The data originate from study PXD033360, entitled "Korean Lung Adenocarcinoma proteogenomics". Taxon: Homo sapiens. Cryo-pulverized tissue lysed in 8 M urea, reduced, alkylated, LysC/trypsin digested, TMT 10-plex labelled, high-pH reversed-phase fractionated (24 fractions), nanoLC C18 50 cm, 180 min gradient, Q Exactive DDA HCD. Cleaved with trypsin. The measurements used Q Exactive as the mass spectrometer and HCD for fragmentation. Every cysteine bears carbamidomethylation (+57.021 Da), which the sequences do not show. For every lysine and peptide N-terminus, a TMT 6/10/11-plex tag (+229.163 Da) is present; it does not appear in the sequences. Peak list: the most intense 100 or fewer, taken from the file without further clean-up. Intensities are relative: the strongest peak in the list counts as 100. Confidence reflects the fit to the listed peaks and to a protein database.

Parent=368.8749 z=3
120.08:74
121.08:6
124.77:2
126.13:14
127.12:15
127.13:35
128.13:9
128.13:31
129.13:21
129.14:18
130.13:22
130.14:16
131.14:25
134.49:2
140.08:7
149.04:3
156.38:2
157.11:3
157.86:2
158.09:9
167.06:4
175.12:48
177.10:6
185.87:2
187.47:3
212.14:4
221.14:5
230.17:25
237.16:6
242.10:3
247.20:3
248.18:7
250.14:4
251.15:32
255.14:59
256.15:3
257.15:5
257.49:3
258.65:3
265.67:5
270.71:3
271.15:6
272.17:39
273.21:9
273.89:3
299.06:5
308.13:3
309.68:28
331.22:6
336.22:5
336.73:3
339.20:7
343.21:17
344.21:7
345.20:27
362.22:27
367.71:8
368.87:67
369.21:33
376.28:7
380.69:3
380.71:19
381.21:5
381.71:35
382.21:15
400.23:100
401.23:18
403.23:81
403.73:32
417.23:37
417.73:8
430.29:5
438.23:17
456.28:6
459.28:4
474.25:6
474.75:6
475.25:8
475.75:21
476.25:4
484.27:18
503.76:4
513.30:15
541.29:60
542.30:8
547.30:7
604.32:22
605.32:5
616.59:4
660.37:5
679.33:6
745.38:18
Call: DRGFGAPR
Probability correct: 0.99
Modifications: only the fixed ones; Formula: C45[13C]4H78N15[15N]O13; Monoisotopic mass: 1103.6039 Da; Precursor mass error: -0.9 ppm; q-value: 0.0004; Organism: Homo sapiens; Neutral mass: 1103.603 Da; Order taken from the database: none
Ion assignments:
y4	400.23
imm F	120.08
parent+++	368.87
b3-NH3	541.29
y2-NH3	255.14
y1	175.12
y2	272.17
b6++	417.23
b5++	381.71
tag reporter	127.13
parent+++ iso1	369.21
b2++	251.15
tag reporter	128.13
b1	345.20
tag reporter	131.14
whole tag	230.17
tag reporter	130.13
y6	604.32
tag reporter	129.13
y7++	380.71
b2-NH3	484.27
tag reporter	129.14
b5-NH3	745.38
y4 iso1	401.23
y3	343.21
tag reporter	130.14
tag reporter	127.12
b5++ iso1	382.21
tag reporter	126.13
tag reporter	128.13
y1-NH3	158.09
b3-NH3 iso1	542.30
b6++ iso1	417.73
y5	547.30
y3 iso1	344.21
b3-NH3++	271.15
imm F iso1	121.08
y7++ iso1	381.21
y6 iso1	605.32
y1-H2O	157.11
y2-NH3 iso1	256.15